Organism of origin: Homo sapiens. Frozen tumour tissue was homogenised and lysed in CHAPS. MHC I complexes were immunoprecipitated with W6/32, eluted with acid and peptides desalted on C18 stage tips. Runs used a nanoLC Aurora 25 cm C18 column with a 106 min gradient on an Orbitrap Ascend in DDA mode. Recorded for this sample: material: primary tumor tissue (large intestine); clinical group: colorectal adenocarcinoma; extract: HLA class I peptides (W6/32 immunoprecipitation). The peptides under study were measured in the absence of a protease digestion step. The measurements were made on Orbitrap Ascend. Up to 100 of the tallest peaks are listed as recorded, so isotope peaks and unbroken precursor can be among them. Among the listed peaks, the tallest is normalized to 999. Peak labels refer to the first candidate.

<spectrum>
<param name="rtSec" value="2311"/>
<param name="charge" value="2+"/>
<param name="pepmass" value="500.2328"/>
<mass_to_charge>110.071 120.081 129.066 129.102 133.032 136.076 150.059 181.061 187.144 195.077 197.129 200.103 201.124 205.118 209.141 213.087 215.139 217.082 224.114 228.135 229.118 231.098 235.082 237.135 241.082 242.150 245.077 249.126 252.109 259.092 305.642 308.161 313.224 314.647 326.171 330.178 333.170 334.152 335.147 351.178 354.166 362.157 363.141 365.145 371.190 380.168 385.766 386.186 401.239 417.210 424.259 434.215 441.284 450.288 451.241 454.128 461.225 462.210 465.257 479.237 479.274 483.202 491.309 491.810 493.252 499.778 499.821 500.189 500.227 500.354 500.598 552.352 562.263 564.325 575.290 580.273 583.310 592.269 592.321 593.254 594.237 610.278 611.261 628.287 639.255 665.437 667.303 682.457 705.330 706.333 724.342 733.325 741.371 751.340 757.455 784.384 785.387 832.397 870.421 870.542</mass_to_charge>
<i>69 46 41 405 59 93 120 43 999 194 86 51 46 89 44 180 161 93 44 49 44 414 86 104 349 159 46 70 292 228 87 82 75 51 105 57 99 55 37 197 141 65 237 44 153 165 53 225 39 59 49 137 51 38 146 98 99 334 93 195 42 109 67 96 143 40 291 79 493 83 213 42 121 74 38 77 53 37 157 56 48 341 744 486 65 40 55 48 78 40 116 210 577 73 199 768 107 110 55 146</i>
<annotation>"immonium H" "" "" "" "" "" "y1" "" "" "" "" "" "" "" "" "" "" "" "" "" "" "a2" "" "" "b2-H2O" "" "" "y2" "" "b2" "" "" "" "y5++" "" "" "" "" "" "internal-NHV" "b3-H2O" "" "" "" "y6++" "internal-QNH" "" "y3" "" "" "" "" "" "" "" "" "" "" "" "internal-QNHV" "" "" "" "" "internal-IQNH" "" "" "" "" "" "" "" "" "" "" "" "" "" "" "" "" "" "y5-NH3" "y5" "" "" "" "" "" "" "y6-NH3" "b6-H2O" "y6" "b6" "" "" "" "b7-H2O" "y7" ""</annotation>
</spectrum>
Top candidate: EEIQNHVM - 0.99
Calculated mass: 998.4491 Da | Error: +1.9 ppm | Protein match: Proteasome activator complex subunit 4 (PSME4, Q14997) | Position in protein: 1549-1556 | Taxon: Homo sapiens
Apparently also in the isolation window: KLAKLQAQV/2 at m/z 499.82, with b3 313.224, b6 682.457, y7 757.455, y8 870.542